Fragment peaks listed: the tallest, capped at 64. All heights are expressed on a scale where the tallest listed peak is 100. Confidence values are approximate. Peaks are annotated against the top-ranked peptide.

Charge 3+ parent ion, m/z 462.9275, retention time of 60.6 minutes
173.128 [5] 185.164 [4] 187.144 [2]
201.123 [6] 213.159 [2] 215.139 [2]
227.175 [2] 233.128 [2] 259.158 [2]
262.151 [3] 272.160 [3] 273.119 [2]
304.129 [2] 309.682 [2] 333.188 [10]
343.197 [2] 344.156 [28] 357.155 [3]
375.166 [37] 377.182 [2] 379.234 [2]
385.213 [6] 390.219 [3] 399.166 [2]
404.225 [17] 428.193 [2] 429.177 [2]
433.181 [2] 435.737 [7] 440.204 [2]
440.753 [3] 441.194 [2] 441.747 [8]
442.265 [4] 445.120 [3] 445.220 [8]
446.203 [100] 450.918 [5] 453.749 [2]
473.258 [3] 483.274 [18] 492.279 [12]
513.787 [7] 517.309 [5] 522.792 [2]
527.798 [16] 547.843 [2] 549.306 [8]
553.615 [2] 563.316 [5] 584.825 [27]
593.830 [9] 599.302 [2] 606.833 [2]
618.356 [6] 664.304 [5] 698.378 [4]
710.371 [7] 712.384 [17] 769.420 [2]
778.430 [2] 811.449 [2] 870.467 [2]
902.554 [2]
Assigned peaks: 173.128 -> a2, 201.123 -> b2, 259.158 -> y5 2+, 262.151 -> y2, 272.160 -> b3, 309.682 -> y6 2+, 333.188 -> y3, 343.197 -> b4, 404.225 -> y4, 442.265 -> b5, 473.258 -> y9 2+, 513.787 -> y10-H2O 2+, 517.309 -> y5, 522.792 -> y10 2+, 549.306 -> y11-H2O 2+, 584.825 -> y12-H2O 2+, 593.830 -> y12 2+, 618.356 -> y6, 698.378 -> b7, 769.420 -> b8, 870.467 -> b9
Match: SLAAVQQATIAASR [0.99]
Intensity explained: 28%
Bond coverage: 10 of 13
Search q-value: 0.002

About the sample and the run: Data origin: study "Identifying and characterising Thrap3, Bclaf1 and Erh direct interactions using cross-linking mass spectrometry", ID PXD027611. Species sampled: Mus musculus. Nuclear extract anti-ARID1A IP on Protein G Dynabeads, on-bead DSSO cross-linking, Tris quench, LysC/trypsin digestion, high-pH reversed-phase fractionation (8 fractions), nanoLC C18 Orbitrap Lumos, CID-MS2/MS3 targeted on DSSO mass difference. Sample details: strain: mouse embryonic stem cells; material: nuclear extract; treatment: DSSO cross-linking; extract: anti-ARID1A immunoprecipitation, high-pH reversed-phase fractionated. Peptides were generated by digestion with trypsin. Spectra from Orbitrap Fusion Lumos, fragmentation method CID.